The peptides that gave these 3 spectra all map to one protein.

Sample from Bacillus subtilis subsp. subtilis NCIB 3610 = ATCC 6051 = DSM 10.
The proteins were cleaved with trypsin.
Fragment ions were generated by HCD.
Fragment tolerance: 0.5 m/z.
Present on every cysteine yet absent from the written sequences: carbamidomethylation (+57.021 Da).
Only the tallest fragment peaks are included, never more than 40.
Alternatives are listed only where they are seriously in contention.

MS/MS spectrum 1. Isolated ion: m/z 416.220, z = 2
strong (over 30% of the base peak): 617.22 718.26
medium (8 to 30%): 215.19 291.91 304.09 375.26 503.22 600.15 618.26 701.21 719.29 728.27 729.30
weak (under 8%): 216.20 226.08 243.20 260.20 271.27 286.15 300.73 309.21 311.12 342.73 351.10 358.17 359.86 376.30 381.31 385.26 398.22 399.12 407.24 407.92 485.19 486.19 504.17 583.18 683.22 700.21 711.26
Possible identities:
1. LTNQAER: 99%
Fragment annotation: [(304.09, "y2 +ER"), (375.26, "y3 +A"), (503.22, "y4 +Q"), (617.22, "y5 +N"), (718.26, "y6 +T"), (215.19, "b2 +LT"), (286.15, "y2-H2O"), (358.17, "y3-NH3"), (485.19, "y4-H2O"), (486.19, "y4-NH3"), (600.15, "y5-NH3"), (700.21, "y6-H2O"), (701.21, "y6-NH3"), (311.12, "b3-H2O"), (407.24, "p-H2O^2"), (376.30, "y3 isotope"), (504.17, "y4 isotope"), (618.26, "y5 isotope"), (719.29, "y6 isotope")]

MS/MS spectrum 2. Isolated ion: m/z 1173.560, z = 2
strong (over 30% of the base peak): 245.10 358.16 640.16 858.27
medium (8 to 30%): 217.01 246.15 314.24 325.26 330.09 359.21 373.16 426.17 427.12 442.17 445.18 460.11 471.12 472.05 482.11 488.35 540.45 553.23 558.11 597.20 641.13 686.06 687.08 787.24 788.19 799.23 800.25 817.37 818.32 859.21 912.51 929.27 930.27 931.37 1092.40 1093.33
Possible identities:
1. DEILSGDSLPINYAAFSACFR: 99%
Fragment annotation: [(482.11, "y3 +CFR"), (553.23, "y4 +A"), (640.16, "y5 +S"), (787.24, "y6 +F"), (858.27, "y7 +A"), (929.27, "y8 +A"), (1092.40, "y9 +Y"), (245.10, "b2 +DE"), (358.16, "b3 +I"), (471.12, "b4 +L"), (558.11, "b5 +S"), (817.37, "b8 +GDS"), (597.20, "b6-H2O"), (799.23, "b8-H2O"), (217.01, "a2"), (330.09, "a3"), (359.21, "b3 isotope"), (641.13, "y5 isotope"), (788.19, "y6 isotope"), (818.32, "b8 isotope"), (859.21, "y7 isotope")]

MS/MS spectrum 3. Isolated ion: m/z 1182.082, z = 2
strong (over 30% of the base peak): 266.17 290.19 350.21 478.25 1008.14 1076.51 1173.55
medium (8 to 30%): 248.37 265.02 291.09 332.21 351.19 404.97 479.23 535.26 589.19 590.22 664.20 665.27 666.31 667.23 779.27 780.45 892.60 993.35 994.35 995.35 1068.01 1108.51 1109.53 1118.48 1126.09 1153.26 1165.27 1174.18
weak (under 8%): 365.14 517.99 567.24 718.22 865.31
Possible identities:
1. LVHKGEDLTDFDKFEALDDR: 99%
Fragment annotation: [(290.19, "y2 +DR"), (404.97, "y3 +D"), (589.19, "y5 +AL"), (718.22, "y6 +E"), (865.31, "y7 +F"), (350.21, "b3 +LVH"), (478.25, "b4 +K"), (535.26, "b5 +G"), (664.20, "b6 +E"), (779.27, "b7 +D"), (892.60, "b8 +L"), (332.21, "b3-H2O"), (993.35, "y8 or b9"), (1108.51, "y9 or b10"), (351.19, "b3 isotope"), (479.23, "b4 isotope"), (590.22, "y5 isotope")]

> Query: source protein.
Serine--tRNA ligase (serS, P37464).

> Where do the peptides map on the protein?
LVHKGEDLTDFDKFEALDDR (18-37), DEILSGDSLPINYAAFSACFR (242-262), LTNQAER (302-308).

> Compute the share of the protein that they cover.
48 of 425 amino acid residues (11%).